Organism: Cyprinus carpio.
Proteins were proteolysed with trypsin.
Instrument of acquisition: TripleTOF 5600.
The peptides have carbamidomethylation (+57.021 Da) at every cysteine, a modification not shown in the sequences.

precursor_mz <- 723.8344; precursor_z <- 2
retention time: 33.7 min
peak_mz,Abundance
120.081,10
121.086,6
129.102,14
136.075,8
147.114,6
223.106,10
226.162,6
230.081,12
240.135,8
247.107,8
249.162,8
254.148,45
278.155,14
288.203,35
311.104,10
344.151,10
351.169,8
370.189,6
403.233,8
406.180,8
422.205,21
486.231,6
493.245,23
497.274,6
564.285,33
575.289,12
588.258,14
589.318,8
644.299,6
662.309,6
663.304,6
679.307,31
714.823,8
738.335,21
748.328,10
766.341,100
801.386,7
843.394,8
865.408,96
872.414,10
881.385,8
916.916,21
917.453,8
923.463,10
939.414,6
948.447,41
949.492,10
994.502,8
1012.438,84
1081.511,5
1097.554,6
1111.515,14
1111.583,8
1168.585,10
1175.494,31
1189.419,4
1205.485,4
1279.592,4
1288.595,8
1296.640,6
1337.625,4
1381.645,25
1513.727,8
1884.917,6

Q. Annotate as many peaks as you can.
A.
* 147.11 = y1 +K
* 278.16 = y2 +M
* 422.21 = y4 +GS
* 493.25 = y5 +A
* 564.29 = y6 +A
* 679.31 = y7 +D
* 766.34 = y8 +S
* 865.41 = y9 +V
* 1012.44 = y10 +M(+15.99)
* 1175.49 = y11 +Y
* 588.26 = y11++
* 1288.60 = y12 +L
* 129.10 = y1-H2O
* 748.33 = y8-H2O
* 948.45 = y10-CH4SO
* 1111.52 = y11-CH4SO
* 254.15 = b3-H2O
* 663.30 = b6-H2O
* 714.82 = precursor-H2O++
* 311.10 = int YM(+15.99)
* 136.08 = imm. Y

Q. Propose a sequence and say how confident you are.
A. GTLYM(+15.99)VSDAAGSMK [0.99]

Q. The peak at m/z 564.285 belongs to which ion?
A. m/z 564.285: y6, the last 6 residues (AAGSMK), charge 1+.

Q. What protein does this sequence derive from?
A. Macrophage-capping protein (A0A8C1XWS7), residues 304 to 317 (not unique: other genes encoding it, 26).

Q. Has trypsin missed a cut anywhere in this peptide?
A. The peptide contains none.